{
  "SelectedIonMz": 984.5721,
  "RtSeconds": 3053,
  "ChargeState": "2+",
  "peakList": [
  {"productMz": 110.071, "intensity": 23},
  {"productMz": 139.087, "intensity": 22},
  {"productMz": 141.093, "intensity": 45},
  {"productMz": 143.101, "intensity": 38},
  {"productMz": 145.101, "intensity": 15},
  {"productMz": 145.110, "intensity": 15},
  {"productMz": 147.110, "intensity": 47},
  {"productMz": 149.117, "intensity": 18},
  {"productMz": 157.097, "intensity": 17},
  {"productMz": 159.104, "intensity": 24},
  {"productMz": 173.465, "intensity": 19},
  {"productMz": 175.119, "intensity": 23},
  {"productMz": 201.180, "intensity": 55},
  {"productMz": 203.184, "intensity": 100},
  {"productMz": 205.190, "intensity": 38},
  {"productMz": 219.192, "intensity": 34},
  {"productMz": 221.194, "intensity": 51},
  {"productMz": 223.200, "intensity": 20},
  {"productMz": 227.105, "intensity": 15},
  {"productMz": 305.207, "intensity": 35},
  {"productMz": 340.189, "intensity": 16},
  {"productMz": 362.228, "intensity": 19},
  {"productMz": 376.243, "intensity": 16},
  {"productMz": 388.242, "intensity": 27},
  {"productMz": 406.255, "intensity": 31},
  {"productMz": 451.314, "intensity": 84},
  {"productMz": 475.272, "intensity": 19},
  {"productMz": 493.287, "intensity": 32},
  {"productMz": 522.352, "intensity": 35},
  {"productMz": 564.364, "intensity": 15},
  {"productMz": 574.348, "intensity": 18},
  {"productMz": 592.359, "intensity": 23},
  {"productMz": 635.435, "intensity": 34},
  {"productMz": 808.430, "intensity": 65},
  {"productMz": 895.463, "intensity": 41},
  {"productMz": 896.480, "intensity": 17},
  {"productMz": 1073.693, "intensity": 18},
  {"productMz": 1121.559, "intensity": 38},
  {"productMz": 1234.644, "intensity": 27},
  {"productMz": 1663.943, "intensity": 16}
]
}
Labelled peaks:
| m/z | ion |
|---|---|
| 451.314 | y1 |
| 522.352 | y2 |
| 635.435 | y3 |
| 1073.693 | y7 |
| 406.255 | b1 |
| 493.287 | b2 |
| 592.359 | b3 |
| 808.430 | b5 |
| 895.463 | b6 |
| 1121.559 | b8 |
| 1234.644 | b9 |
| 475.272 | b2-H2O |
| 574.348 | b3-H2O |
| 564.364 | a3 |
Assignment: (itraq8)-TSVTDSPELVLAK(itraq8)
Estimated probability: 0.99
Could also be: none in contention
Molecular formula: C73[13C]14H150N20[15N]2O28; Error: -5.3 ppm; Explained intensity: 39%; Termini: one end was not made by the enzyme

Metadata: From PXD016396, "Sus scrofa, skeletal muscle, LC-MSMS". organism=Sus scrofa domesticus. The sample: run type: fraction series; strain: Duroc x Landrace x Large White crossbred; material: longissimus dorsi skeletal muscle; multiplexed diets: control (1.31% lysine), lysine deficiency (0.83% lysine), lysine rescue, pooled reference; fraction: 12. The digesting enzyme was trypsin. How were the spectra acquired? On Orbitrap Fusion, using HCD.